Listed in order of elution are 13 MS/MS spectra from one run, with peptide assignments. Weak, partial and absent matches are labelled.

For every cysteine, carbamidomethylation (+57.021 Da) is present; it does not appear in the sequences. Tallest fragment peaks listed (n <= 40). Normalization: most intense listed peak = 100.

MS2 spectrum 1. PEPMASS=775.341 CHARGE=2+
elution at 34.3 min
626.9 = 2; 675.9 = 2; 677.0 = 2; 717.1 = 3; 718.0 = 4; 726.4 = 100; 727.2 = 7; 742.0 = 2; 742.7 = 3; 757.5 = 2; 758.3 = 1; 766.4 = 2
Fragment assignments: y12-H3PO4²⁺ at 626.9, y12²⁺ at 675.9, precursor-H3PO4²⁺ at 726.4
Match: AQGPSGQEAES(ph)PRR (50%) or AQGPS(ph)GQEAESPRR (10%)
Localization is not certain.

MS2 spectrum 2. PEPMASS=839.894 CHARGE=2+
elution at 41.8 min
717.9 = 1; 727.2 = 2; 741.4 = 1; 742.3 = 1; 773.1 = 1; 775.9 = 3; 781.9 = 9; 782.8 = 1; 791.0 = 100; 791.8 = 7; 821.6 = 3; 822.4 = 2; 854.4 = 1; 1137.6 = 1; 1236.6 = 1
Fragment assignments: y15²⁺ at 775.9, precursor-H3PO4²⁺ at 791.0, b10 at 854.4, b13 at 1137.6, b14 at 1236.6
Match: AGGGRPSSPSPSVVS(ph)EK (85%)

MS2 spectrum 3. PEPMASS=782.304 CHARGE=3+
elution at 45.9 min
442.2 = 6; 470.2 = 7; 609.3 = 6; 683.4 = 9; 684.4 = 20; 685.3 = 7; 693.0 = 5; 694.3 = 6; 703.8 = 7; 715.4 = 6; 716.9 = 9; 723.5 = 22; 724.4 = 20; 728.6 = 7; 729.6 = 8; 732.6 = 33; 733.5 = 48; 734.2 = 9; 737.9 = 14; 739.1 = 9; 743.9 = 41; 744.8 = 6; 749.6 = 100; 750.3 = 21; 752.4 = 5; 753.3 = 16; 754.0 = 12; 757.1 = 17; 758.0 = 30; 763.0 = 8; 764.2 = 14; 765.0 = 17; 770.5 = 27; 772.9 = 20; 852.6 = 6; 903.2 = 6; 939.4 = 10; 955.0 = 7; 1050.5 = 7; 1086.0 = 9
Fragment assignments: y4 at 442.2, y8²⁺ at 470.2, y5 at 609.3, b12²⁺ at 703.8, y6 at 723.5, y13²⁺ at 743.9, precursor-H3PO4³⁺ at 749.6, b14-H3PO4²⁺ at 763.0, b16-H3PO4²⁺ at 903.2, y8 at 939.4, b19²⁺ or y19-H2O²⁺ at 1086.0
Match: RAS(ph)YDSVEDSSESENS(ph)PVAR (35%) or RASYDS(ph)VEDSSESENS(ph)PVAR (35%) or RASYDSVEDS(ph)SESENS(ph)PVAR (10%) or RASYDSVEDSS(ph)ESENS(ph)PVAR (5%)
Localization is not certain.

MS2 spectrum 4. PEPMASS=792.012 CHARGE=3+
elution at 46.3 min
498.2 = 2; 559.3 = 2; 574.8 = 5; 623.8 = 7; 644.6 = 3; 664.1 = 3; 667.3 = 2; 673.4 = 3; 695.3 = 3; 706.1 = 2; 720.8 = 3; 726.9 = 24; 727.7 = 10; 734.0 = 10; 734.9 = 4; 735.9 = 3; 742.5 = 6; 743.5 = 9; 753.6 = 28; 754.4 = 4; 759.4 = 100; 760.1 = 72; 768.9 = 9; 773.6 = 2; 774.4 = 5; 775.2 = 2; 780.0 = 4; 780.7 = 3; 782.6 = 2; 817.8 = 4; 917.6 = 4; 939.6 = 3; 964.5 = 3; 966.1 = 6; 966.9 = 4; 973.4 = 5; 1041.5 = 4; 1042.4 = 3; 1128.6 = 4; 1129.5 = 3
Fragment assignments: y4 at 498.2, y11-H3PO4²⁺ at 574.8, y11²⁺ at 623.8, y12²⁺ at 667.3, y6-H2O at 695.3, b14-H3PO4²⁺ at 734.0, b20³⁺ at 743.5, precursor-H3PO4³⁺ at 759.4, y14²⁺ at 773.6, b15-H3PO4²⁺ at 782.6, b18-H3PO4²⁺ at 973.4, b9 at 1041.5, b9 iso1 at 1042.4, b10 at 1128.6, b10 iso1 at 1129.5
Match: SPERTEEVLSPDGS(ph)PSKS(ph)PSK (45%) or SPERTEEVLSPDGSPS(ph)KS(ph)PSK (15%) or SPERTEEVLS(ph)PDGSPSKS(ph)PSK (5%) or SPERTEEVLSPDGS(ph)PSKSPS(ph)K (5%)
Localization is not certain.

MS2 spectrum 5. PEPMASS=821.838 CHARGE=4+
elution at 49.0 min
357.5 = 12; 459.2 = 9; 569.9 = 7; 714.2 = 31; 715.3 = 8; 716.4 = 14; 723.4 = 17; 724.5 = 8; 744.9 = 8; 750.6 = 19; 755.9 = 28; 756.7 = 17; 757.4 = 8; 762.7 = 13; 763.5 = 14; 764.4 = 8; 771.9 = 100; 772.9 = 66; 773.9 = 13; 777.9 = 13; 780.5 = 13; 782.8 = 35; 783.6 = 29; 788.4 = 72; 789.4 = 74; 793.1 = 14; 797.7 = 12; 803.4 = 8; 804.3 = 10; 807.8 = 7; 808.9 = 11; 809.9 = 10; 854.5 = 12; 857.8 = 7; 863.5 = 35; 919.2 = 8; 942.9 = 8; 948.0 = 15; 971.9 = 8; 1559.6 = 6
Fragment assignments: y4 at 459.2, y7 at 714.2, y7 iso1 at 715.3, b14²⁺ at 716.4, b15²⁺ at 780.5, precursor-H3PO4⁴⁺ at 797.7, y16-H2O²⁺ at 854.5, y16²⁺ at 863.5, y18-H3PO4²⁺ at 942.9, b15 at 1559.6
Match: ELVGDTGSQEGDNEQPSGS(ph)ETEEDPSASPQK (25%) or ELVGDTGSQEGDNEQPS(ph)GSETEEDPSASPQK (15%) or ELVGDTGSQEGDNEQPSGSET(ph)EEDPSASPQK (15%)
Localization is not certain.

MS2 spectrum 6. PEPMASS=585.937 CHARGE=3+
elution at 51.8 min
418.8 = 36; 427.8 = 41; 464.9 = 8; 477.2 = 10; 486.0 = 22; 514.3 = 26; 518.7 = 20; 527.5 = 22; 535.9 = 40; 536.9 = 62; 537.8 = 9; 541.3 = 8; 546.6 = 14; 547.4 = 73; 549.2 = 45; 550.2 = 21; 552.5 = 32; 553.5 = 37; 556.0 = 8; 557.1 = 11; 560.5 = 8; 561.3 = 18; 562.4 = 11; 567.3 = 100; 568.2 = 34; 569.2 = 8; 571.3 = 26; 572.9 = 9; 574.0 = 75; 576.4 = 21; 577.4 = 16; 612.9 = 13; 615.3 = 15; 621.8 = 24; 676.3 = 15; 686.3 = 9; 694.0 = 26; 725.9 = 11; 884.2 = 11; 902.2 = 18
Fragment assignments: y8²⁺ at 427.8, y4 at 514.3, b11²⁺ at 535.9, precursor-H3PO4³⁺ at 553.5, y11²⁺ at 557.1, b12²⁺ at 571.3, b13-H3PO4²⁺ at 572.9, b13-H2O²⁺ at 612.9, y5 at 615.3, y6 at 686.3, b15-H2O²⁺ at 725.9, b9 at 902.2
Match: SPS(ph)PPPDGSPAATPEIR (50%) or S(ph)PSPPPDGSPAATPEIR (35%)
Localization is not certain.

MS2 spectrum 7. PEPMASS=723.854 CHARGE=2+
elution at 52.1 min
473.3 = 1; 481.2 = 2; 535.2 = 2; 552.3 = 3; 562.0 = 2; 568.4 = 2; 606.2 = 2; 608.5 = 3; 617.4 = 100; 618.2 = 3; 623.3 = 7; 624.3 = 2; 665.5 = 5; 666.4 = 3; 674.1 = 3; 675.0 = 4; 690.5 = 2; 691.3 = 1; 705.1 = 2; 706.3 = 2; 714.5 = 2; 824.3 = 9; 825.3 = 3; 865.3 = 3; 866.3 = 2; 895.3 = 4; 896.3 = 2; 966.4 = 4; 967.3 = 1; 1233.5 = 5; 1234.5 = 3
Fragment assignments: y4 at 473.3, b5 at 481.2, b6-NH3 at 535.2, b6 at 552.3, y12-H3PO4²⁺ at 568.4, b7-NH3 at 606.2, y12²⁺ at 617.4, b7 at 623.3, b7 iso1 at 624.3, y7 at 824.3, y7 iso1 at 825.3, y8 at 895.3, y8 iso1 at 896.3, y9 at 966.4, y9 iso1 at 967.3, y12 at 1233.5
Match: NVPGLAAPSS(ph)PTQK (80%) or NVPGLAAPS(ph)SPTQK (20%)
Localization is not certain.

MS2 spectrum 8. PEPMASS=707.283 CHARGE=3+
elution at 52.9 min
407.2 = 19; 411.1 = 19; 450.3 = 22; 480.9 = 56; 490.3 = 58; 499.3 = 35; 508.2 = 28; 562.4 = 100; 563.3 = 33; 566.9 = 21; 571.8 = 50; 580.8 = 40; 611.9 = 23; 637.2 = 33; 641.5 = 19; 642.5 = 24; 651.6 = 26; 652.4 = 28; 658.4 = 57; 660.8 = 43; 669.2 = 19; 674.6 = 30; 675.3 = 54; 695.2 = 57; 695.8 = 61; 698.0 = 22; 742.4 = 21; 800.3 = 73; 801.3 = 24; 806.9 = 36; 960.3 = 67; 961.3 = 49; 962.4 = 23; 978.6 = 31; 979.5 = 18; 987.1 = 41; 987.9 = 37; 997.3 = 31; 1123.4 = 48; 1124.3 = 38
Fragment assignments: y3 at 407.2, b9-H3PO4²⁺ at 450.3, b9²⁺ at 499.3, y4 at 508.2, y8²⁺ at 562.4, b10²⁺ at 580.8, b11-H3PO4²⁺ at 611.9, y5 at 637.2, y10²⁺ at 641.5, b11-H2O²⁺ at 651.6, b11²⁺ at 660.8, precursor-H3PO4³⁺ at 674.6, b12²⁺ at 742.4, y6 at 800.3, y6 iso1 at 801.3, b13²⁺ at 806.9, y7 at 960.3, y7 iso1 at 961.3, b16²⁺ at 987.1, b9 at 997.3, y8 at 1123.4, y8 iso1 at 1124.3
Match: TTRS(ph)PDTSAYCYETMEK (55%) or TTRSPDT(ph)SAYCYETMEK (30%) or TT(ph)RSPDTSAYCYETMEK (5%) or TTRSPDTS(ph)AYCYETMEK (5%)
Localization is not certain.

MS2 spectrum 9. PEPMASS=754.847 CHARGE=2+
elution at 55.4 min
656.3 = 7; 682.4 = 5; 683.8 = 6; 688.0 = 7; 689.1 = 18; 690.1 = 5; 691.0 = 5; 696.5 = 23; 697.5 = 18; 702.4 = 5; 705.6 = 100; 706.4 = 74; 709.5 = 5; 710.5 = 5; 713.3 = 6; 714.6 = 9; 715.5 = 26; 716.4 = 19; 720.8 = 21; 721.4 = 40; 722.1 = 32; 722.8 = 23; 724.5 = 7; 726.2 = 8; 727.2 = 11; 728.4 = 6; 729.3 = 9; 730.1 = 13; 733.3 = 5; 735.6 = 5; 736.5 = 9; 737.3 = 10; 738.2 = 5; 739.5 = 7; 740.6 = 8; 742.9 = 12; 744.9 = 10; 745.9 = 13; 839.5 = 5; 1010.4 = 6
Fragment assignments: y6 at 656.3, precursor-H3PO4²⁺ at 705.6, y7 at 713.3, precursor-H2O²⁺ at 745.9, y9-H2O at 839.5, b15-H3PO4 at 1010.4
Match: AGGGAGGS(ph)GGSGPSAILR (35%) or AGGGAGGSGGS(ph)GPSAILR (35%) or AGGGAGGSGGSGPS(ph)AILR (15%)
Localization is not certain.

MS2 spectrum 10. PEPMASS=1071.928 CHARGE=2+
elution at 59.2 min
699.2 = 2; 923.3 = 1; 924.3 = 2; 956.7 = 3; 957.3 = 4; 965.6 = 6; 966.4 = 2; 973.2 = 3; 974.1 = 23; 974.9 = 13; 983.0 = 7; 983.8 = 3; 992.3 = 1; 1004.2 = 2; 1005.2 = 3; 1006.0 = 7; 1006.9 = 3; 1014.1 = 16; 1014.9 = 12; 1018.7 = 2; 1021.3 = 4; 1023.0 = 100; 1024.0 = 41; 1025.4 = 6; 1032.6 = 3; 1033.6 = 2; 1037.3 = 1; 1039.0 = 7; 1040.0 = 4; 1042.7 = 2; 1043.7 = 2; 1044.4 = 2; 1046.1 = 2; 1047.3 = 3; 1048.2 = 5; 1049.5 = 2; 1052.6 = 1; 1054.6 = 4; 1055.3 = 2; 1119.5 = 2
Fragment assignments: b9-H3PO4 at 1021.3, precursor-H3PO4²⁺ at 1023.0
Match: DQFGSS(ph)HS(ph)LPEVQQHMR (35%) or DQFGS(ph)SHS(ph)LPEVQQHMR (35%) or DQFGS(ph)S(ph)HSLPEVQQHMR (20%)
Localization is not certain.

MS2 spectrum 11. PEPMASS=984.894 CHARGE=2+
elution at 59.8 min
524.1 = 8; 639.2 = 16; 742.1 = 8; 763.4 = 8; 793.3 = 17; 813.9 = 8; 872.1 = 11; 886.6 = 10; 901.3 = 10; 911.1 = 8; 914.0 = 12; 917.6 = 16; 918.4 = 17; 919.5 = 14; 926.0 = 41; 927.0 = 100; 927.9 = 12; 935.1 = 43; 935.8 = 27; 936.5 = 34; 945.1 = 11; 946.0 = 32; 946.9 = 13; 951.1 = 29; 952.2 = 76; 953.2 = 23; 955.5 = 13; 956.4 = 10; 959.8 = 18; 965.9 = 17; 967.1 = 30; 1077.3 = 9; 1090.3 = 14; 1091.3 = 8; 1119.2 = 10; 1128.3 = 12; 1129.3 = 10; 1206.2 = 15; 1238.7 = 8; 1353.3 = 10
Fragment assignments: y4 at 524.1, y5 at 639.2, b6 at 763.4, y8 at 952.2, y8 iso1 at 953.2, y9 at 1119.2, y10 at 1206.2, y11 at 1353.3
Match: LLQTCFSS(ph)PTDDSM(ox)DR (95%)

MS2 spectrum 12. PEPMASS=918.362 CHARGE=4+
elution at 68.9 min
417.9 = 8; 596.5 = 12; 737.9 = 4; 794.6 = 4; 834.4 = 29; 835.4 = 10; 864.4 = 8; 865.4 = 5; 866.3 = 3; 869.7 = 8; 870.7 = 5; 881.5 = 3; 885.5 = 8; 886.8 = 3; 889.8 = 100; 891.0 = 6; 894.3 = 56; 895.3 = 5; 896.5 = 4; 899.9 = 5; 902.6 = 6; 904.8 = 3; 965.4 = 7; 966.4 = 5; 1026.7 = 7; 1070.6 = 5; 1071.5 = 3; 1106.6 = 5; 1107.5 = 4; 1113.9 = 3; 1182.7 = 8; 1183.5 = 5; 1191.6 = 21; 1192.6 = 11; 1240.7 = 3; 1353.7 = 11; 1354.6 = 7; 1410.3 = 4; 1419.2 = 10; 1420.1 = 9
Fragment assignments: y7²⁺ at 417.9, y10²⁺ at 596.5, y7 at 834.4, y7 iso1 at 835.4, precursor-H3PO4⁴⁺ at 894.3, y8 at 965.4, y8 iso1 at 966.4, y10 at 1191.6, y10 iso1 at 1192.6, b25²⁺ or b13 at 1353.7, b26²⁺ at 1419.2
Match: GPSS(ph)QEDESGGLEDS(ph)PDRGACSTPEMPQFESVK (10%) or GPS(ph)SQEDESGGLEDS(ph)PDRGACSTPEMPQFESVK (10%) or GPSSQEDESGGLEDS(ph)PDRGACST(ph)PEMPQFESVK (10%) or GPSSQEDES(ph)GGLEDS(ph)PDRGACSTPEMPQFESVK (5%)
Localization is not certain.

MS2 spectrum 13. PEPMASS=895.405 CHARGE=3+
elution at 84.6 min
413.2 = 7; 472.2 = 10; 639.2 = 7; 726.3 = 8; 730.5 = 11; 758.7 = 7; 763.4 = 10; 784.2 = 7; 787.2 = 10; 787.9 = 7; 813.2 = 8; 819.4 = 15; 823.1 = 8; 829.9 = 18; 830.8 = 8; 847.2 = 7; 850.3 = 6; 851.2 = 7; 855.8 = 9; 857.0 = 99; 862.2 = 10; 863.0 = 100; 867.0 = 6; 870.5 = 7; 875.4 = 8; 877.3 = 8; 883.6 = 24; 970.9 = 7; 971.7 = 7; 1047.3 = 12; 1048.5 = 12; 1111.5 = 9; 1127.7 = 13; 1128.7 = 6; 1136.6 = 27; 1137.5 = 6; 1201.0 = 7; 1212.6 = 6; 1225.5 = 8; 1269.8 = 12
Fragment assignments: b4 at 413.2, y4 at 472.2, y5 at 639.2, y6 at 726.3, y13²⁺ at 730.5, y14²⁺ at 758.7, y15²⁺ at 787.2, y7 at 813.2, b17²⁺ at 819.4, y16²⁺ at 823.1, precursor-H3PO4³⁺ at 863.0, b20-H2O²⁺ at 970.9, y9 at 1047.3, b11 at 1111.5, y22-H2O²⁺ at 1127.7, y22²⁺ at 1136.6, y24-H3PO4²⁺ at 1201.0, b13 at 1225.5, b25²⁺ or y25-NH3²⁺ at 1269.8
Match: EGLLPASDQEAGGPSDIFSSSS(ph)PLDK (80%) or EGLLPASDQEAGGPSDIFSSS(ph)SPLDK (5%)
Localization is not certain.

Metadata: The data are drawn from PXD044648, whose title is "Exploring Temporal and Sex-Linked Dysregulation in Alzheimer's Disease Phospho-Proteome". The sample was sourced from Mus musculus. Global hippocampal phosphoproteome profiling of the 5XFAD familial Alzheimer's disease mouse model versus wild-type mice across three ages (three, six and nine months) with equal numbers of males and females. These runs belong to the nine-month time point. Hippocampus lysed in 2% SDS with protease/phosphatase inhibitors, FASP digestion with LysC/trypsin, C18 desalting, TiO2 phosphopeptide enrichment; 300 ng injected, randomized; NanoAcquity UPLC with Orbitrap Elite LC-MS/MS. Sample details: material: hippocampus; time: 9 months of age; extract: TiO2-enriched phosphopeptides. Digestion of the proteins employed trypsin. Measured on LTQ Orbitrap Elite (CID). Fragment m/z values are accurate only to about 0.5.